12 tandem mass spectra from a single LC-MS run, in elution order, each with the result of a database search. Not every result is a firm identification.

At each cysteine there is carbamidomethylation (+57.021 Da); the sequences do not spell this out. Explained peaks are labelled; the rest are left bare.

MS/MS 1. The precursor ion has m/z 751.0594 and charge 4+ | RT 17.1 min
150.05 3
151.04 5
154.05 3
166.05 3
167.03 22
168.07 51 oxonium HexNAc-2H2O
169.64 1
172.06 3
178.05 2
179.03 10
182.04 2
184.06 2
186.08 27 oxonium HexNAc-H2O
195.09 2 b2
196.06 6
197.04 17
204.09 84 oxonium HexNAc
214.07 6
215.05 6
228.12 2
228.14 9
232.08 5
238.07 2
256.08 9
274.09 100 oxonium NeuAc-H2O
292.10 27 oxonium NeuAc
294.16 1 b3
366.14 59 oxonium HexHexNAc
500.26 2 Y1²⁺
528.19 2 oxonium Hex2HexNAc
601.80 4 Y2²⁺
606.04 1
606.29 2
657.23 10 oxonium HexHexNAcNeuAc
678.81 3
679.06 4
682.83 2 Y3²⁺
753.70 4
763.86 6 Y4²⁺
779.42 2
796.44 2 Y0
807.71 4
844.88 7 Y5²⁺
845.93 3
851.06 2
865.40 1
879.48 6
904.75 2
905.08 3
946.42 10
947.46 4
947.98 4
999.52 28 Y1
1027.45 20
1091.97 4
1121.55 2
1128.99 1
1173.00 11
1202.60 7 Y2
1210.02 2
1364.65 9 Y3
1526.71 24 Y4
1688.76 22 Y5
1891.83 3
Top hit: GHVN[Glycan:HexNAc4Hex5NeuAc2]ITR
Probability: 90%
Other contenders: nothing close
Modified residues: an N-glycan of composition HexNAc4Hex5NeuAc2 on N4
Molecular formula: C117H193N19O71
Monoisotopic mass: 3000.2076 Da
Neutral mass: 3000.208 Da

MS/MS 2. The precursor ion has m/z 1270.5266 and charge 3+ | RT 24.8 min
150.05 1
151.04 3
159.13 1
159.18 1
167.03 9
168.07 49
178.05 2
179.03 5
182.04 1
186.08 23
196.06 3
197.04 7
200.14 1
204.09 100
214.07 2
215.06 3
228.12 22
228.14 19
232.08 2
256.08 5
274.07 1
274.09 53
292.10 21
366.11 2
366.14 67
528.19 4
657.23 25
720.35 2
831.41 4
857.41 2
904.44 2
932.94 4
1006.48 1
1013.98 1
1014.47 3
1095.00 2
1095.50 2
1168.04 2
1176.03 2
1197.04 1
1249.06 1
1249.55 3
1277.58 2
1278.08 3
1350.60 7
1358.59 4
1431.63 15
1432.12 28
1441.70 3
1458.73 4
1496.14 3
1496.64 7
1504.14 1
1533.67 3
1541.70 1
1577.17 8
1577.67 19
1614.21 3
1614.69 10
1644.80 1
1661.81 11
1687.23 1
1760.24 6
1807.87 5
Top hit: unassigned
Neutral mass: 3808.558 Da

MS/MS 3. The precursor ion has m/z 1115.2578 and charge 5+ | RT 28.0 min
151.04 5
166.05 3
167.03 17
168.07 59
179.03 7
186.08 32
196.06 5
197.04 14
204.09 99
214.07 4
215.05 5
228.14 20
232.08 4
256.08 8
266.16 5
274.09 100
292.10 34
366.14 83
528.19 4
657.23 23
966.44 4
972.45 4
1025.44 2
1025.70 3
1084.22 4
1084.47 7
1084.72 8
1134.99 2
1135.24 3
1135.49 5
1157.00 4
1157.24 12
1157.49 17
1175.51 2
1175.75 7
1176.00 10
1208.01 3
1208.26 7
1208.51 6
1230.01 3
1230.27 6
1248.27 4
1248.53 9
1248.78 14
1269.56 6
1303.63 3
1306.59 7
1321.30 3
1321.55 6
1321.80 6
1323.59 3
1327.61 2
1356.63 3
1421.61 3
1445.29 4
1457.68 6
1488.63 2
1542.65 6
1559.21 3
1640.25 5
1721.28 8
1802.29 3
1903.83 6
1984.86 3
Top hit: no reliable match
Neutral mass: 5571.253 Da

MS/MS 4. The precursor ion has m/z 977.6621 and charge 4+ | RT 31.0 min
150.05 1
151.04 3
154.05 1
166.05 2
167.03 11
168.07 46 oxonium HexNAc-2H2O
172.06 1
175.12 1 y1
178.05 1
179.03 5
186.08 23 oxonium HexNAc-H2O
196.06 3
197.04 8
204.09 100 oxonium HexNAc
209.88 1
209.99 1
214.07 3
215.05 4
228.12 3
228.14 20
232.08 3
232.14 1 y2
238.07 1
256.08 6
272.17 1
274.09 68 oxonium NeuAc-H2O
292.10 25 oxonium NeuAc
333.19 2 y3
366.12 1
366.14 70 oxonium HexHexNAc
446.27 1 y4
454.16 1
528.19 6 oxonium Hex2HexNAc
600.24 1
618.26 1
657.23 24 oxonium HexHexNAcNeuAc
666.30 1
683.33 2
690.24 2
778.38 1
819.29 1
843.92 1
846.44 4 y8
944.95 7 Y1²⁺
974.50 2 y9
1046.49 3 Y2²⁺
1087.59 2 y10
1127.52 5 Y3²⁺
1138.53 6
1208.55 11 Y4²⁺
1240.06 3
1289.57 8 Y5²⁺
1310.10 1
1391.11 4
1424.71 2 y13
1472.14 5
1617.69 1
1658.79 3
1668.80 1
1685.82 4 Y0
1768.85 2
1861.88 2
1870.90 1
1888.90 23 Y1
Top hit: FNSSYLQGTNQITGR with an N-glycan of about 2222 Da, composition not settled
Probability: 90%
Other contenders: nothing close
Neutral mass: 3906.619 Da

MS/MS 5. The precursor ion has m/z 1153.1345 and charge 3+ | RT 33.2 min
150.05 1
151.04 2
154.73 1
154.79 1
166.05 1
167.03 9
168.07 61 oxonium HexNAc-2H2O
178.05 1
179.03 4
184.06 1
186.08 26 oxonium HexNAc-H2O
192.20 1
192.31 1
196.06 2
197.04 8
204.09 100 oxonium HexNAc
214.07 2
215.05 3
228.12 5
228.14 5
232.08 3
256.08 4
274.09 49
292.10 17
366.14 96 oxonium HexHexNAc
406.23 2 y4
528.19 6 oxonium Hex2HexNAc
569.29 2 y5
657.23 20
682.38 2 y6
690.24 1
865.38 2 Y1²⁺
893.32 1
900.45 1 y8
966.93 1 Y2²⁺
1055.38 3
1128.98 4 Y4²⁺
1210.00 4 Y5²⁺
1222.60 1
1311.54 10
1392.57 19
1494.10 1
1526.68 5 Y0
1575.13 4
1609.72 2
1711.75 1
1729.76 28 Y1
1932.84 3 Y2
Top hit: YDFNSSMLYSTAK plus an N-glycan near 1931 Da; its composition is open
Probability: 90%
Other contenders: nothing close
Neutral mass: 3456.382 Da

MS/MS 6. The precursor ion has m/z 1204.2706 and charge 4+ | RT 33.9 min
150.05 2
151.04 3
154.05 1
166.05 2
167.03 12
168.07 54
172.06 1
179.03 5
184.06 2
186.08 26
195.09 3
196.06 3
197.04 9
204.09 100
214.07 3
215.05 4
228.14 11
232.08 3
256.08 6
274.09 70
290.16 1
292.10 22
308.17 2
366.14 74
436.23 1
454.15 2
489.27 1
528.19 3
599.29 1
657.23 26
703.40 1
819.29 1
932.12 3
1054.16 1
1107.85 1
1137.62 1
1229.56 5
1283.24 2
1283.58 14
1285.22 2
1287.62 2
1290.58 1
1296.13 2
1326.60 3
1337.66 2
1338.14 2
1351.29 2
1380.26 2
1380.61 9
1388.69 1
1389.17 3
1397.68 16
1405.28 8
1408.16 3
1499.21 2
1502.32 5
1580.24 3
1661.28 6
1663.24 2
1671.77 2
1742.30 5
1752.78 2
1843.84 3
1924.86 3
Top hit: unidentified
Neutral mass: 4813.053 Da

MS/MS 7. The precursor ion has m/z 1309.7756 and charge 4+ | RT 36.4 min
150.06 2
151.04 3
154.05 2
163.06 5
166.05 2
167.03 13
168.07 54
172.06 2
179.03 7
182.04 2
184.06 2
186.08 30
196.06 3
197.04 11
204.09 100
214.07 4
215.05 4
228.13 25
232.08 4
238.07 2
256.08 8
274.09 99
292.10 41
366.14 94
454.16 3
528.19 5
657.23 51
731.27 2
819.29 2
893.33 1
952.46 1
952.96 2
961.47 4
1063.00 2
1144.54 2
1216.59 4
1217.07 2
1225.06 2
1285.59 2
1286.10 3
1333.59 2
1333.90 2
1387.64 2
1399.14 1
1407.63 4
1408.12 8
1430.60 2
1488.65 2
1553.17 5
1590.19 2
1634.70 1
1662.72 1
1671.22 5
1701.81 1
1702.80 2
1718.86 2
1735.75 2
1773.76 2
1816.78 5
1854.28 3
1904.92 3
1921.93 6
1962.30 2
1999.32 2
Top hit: no confident match
Neutral mass: 5235.073 Da

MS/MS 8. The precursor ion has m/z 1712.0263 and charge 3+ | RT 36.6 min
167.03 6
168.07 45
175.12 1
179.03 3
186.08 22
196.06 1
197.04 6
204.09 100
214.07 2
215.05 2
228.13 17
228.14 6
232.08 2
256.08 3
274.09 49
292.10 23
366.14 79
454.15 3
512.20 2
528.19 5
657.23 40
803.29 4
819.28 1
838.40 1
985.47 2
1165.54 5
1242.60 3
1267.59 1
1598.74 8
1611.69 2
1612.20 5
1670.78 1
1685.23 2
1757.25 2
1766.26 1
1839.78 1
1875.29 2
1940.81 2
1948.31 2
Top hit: unknown
Neutral mass: 5133.057 Da

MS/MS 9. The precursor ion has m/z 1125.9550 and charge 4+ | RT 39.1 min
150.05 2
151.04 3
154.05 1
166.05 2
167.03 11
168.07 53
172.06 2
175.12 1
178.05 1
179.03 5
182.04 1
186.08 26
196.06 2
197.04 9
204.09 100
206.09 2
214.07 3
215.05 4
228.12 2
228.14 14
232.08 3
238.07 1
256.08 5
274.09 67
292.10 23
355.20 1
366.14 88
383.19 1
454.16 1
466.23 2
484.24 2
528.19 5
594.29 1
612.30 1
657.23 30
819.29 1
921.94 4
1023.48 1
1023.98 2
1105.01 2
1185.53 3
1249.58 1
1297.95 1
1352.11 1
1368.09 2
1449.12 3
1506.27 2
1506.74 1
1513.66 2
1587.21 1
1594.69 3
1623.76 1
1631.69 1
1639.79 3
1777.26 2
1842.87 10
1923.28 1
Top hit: no confident match
Neutral mass: 4499.791 Da

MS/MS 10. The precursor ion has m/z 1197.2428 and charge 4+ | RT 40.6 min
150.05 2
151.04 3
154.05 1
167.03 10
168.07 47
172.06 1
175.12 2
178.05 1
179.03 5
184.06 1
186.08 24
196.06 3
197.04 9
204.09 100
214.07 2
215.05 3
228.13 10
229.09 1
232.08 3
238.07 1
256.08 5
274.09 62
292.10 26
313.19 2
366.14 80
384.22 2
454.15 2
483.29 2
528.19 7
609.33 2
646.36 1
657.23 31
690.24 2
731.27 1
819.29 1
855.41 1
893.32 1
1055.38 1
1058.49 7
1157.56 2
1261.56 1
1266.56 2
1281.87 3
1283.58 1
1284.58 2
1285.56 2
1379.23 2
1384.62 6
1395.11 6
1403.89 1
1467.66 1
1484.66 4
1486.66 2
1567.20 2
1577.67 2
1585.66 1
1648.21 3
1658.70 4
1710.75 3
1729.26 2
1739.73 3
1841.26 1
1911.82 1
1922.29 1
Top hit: unidentified
Neutral mass: 4784.942 Da

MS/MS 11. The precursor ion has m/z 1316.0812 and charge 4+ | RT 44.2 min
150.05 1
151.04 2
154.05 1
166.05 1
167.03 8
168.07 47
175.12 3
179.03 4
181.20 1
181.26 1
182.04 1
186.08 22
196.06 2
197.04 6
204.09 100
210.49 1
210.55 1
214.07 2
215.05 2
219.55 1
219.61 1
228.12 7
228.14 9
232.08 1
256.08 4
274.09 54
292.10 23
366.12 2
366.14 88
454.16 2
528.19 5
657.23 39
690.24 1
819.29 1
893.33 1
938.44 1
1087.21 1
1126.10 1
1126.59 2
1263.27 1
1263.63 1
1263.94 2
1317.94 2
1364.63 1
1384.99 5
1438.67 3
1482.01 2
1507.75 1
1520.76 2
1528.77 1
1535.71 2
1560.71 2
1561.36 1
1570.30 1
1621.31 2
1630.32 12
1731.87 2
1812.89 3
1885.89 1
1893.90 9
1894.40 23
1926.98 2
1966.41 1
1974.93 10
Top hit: not identified
Neutral mass: 5260.296 Da

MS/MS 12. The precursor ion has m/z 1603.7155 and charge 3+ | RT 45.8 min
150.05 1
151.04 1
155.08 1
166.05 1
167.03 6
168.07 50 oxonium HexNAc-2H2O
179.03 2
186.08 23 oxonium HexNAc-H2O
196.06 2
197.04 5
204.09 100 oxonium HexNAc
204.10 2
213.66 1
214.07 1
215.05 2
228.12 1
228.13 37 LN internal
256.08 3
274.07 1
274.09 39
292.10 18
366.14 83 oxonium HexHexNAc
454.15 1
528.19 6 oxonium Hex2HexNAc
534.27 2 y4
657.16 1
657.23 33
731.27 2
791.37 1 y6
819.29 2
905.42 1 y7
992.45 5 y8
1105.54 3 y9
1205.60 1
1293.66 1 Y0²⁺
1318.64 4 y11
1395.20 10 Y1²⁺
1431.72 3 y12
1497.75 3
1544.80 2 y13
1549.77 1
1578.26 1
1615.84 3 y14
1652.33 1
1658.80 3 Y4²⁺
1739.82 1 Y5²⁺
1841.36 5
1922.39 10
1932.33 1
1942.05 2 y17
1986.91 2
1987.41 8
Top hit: GTGNDTVLNVALLNVISNQECNIK with an N-glycan of about 2223 Da, composition not settled
Probability: 90%
Other contenders: nothing close
Neutral mass: 4808.125 Da

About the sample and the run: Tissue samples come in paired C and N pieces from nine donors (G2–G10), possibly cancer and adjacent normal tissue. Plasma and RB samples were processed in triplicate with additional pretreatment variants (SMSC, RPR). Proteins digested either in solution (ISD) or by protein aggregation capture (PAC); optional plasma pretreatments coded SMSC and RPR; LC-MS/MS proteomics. Sample details: material: serum. Proteolytic enzyme: trypsin. Fragmentation used: HCD.